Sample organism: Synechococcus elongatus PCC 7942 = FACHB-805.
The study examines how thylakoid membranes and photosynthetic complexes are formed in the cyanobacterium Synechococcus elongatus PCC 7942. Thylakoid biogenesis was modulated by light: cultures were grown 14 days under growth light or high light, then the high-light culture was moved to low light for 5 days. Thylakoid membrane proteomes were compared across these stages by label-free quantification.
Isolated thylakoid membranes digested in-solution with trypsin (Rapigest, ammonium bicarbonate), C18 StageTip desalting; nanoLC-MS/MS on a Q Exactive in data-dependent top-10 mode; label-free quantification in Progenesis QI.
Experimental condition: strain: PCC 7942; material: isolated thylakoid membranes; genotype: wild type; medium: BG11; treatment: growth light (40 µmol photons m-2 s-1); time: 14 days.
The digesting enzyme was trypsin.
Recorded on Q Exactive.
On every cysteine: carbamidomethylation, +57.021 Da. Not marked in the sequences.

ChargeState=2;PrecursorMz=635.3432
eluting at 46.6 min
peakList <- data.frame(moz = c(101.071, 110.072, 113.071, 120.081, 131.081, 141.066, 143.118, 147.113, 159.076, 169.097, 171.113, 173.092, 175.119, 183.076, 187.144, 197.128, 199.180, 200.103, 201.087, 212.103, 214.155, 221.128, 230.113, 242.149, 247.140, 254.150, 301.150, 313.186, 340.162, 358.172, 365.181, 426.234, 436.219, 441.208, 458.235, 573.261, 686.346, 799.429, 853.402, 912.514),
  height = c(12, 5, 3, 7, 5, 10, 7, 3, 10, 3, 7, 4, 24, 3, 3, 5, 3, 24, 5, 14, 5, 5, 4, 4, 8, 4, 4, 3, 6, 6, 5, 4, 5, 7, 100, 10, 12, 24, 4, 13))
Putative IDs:
1. GTAQILLDPADR (confidence 0.99)
Theoretical neutral mass: 1268.6725 Da; Intensity explained: 78%; Cleavages seen: 8 of 11; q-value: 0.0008; Precursor neutral mass: 1268.672 Da; Cleavage: one end was not made by the enzyme; Stretches of unproven order: G1-T2, P9-D11
Fragment annotation: 175.119 is y1 | 458.235 is y4 | 573.261 is y5 | 686.346 is y6 | 799.429 is y7 | 912.514 is y8 | 159.076 is b2 | 230.113 is b3 | 358.172 is b4 | 441.208 is y4-NH3 | 141.066 is b2-H2O | 212.103 is b3-H2O | 340.162 is b4-H2O | 131.081 is a2 | 169.097 is int PA | 173.092 is int TA | 200.103 is int AQ | 214.155 is int QI-CO | 242.149 is int QI | 301.150 is int TAQ | 313.186 is int AQI | 101.071 is imm(Q)